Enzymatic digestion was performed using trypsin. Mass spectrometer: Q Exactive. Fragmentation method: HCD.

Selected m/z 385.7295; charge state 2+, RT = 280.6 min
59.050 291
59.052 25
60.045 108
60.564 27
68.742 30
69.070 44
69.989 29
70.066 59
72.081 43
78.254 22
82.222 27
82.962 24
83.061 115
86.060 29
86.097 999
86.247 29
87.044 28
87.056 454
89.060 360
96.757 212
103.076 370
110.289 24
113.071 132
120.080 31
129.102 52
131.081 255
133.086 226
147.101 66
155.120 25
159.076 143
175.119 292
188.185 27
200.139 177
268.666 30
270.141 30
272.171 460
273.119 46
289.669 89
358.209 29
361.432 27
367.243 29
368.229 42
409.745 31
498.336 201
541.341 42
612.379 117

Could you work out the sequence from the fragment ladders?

Neutral mass 769.444 Da (precursor m/z 385.7295, 2+).

y-ion series, C-terminus onward, starting at 19.018 (water plus a proton):
y1 175.119: +156.101 = R
y2 272.171: +97.052 = P
y4 498.336: +226.165 = possibly L/I + L/I
y5 612.379: +114.043 = N
From the end of the y ladder to the whole peptide (MH+): 158.07 = a gap (could be A + S, or G + T, in either order)

For the b series, read from the N-terminus and start from a proton (1.007):
b2 159.076: +158.069 = a gap (could be A + S, or G + T, in either order)
b3 273.119: +114.043 = N

Partial sequence: [158.069]N[226.165]PR.

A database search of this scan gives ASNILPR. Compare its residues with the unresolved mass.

AS accounts for the 158.069 gap (calc. 158.069).
IL accounts for the 226.165 gap (calc. 226.168).
The whole peptide comes to 769.445 Da, against 769.444 measured.

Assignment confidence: 95%
Peak labels: [(60.045, "imm. S"), (70.066, "imm. P"), (86.097, "imm. L/I"), (87.056, "imm. N"), (131.081, "a2"), (159.076, "b2"), (175.119, "y1"), (272.171, "y2"), (273.119, "b3"), (367.243, "y3-H2O"), (368.229, "y3-NH3"), (498.336, "y4"), (612.379, "y5")]